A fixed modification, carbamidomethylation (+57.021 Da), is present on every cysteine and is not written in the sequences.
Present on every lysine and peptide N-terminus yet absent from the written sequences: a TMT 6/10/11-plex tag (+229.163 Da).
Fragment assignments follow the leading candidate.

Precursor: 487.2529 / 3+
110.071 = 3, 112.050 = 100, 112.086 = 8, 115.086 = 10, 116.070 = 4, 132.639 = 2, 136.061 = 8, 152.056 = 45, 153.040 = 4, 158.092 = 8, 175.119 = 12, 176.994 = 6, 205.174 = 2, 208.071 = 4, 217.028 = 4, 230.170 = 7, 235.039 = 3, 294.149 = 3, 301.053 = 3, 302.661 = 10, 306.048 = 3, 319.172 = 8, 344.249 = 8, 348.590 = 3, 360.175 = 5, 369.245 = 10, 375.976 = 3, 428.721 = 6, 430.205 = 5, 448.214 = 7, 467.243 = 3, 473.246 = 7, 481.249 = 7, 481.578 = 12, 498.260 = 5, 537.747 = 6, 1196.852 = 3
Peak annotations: 175.119 y1, 319.172 y3, 448.214 y4, 302.661 y5 2+, 360.175 y6 2+, 537.747 y9 2+, 428.721 b5 2+, 158.092 y1-NH3, 430.205 y4-H2O, 294.149 y5-NH3 2+, 498.260 b6-NH3 2+, 481.249 parent-H2O 3+, 481.578 parent-NH3 3+, 112.086 imm(R-NH3), 230.170 whole tag
ID: RPEEDRESGR (almost certain)
Mods: only the fixed ones
Elemental formula: C55[13C]4H99N20[15N]O22
Theoretical neutral mass: 1458.7378 Da
Precursor mass error: -0.6 ppm
Backbone bonds with an ion: 6 of 9
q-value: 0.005
From protein: Serine/threonine-protein kinase MARK2 (MARK2, Q7KZI7)
Order taken from the database: P2-E4, S8-G9

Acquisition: Biological source: Homo sapiens. Sample conditions: strain: MIA PaCa-2; material: cells. Digestion of the proteins employed trypsin. The spectra were recorded on Q Exactive.